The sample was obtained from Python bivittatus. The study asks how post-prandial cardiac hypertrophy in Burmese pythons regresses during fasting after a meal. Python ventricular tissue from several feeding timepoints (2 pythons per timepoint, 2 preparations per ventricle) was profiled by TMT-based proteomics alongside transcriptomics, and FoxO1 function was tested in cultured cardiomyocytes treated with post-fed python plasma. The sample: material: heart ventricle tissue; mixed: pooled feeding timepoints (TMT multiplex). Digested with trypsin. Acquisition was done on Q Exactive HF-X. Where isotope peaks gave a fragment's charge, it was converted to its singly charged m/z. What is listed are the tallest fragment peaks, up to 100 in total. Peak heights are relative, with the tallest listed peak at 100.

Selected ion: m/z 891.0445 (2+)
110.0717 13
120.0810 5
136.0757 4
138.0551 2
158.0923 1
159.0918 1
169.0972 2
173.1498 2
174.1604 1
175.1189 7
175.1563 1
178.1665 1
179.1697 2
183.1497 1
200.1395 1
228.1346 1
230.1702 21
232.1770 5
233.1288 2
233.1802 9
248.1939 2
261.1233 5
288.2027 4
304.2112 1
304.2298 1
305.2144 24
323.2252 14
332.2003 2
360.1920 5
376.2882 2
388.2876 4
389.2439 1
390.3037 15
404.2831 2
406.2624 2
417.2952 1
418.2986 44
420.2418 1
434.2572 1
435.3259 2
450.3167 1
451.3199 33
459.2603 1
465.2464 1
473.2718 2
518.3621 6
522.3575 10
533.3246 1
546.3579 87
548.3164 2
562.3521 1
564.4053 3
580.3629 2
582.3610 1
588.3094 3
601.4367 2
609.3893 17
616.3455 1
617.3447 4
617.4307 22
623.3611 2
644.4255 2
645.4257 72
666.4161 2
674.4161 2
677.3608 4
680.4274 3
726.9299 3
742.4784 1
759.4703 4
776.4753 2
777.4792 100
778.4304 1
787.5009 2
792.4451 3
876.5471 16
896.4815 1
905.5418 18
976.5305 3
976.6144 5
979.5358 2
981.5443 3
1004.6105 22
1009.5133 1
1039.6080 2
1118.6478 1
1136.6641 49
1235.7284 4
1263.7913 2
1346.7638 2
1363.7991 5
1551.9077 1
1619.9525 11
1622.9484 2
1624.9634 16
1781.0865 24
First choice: (+304.21)-LQVPYVPASAK(+304.21) [99%]
Modified residues: a TMTpro tag on the N-terminus and a TMTpro tag on K11
Explained intensity: 75%
Cleavages seen: 10 of 10
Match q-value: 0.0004
Taxon: Python bivittatus
Ion assignments:
imm(Y) 136.08
internal PA 169.10
internal QV-CO 200.14
internal QV 228.13
internal PY-CO 233.13
internal PY 261.12
whole tag 305.21
internal VPY 360.19
y5++ 389.24
a1 390.30
b1 418.30
y1 451.32
internal VPYV 459.26
a2 518.36
y2 522.36
b2 546.36
y3 609.39
a3 617.43
b3 645.43
y4 680.43
b4 742.48
y5-H2O 759.47
y5 777.48
y6 876.55
b5 905.54
a6 976.61
b6 1004.61
y7 1039.61
y8-H2O 1118.65
y8 1136.66
y9 1235.73
y10-NH3 1346.76
y10 1363.80
prec 1781.09